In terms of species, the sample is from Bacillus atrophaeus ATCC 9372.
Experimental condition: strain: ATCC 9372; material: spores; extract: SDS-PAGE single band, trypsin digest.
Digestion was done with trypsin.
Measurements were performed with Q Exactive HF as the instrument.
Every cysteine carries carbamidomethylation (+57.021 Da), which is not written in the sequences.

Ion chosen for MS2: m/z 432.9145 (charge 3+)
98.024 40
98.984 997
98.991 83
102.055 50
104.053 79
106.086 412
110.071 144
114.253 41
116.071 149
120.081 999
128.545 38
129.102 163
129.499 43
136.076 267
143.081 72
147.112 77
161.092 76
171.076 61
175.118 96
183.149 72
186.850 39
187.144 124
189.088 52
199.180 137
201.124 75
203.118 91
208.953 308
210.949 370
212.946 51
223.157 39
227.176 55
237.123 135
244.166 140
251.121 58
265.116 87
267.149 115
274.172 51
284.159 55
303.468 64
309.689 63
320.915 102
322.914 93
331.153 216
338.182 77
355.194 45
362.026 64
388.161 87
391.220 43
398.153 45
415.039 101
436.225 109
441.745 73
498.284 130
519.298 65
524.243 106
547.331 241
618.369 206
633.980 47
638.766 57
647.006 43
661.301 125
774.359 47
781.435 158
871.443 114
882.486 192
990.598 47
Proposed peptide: STLLTYAPFKR (prob. 0.99)
Theoretical neutral mass: 1295.7238 Da
Mass error: -1.6 ppm
Bonds covered: 7 of 10
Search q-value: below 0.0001
From protein: IolR (BATR1942_17895, A0ABM5M347)
Location: 213-223
Species: Bacillus atrophaeus
Precursor neutral mass: 1295.722 Da
Order taken from the database: S1-T2, P8-K10
Fragment annotation:
F immonium: 120.081
Y immonium: 136.076
a2: 161.092
b2-H2O: 171.076
y1: 175.118
b2: 189.088
y4²⁺: 274.172
b3-H2O: 284.159
y5²⁺: 309.689
y6²⁺: 391.220
y7²⁺: 441.745
y8²⁺: 498.284
y4: 547.331
y5: 618.369
y6: 781.435
y7: 882.486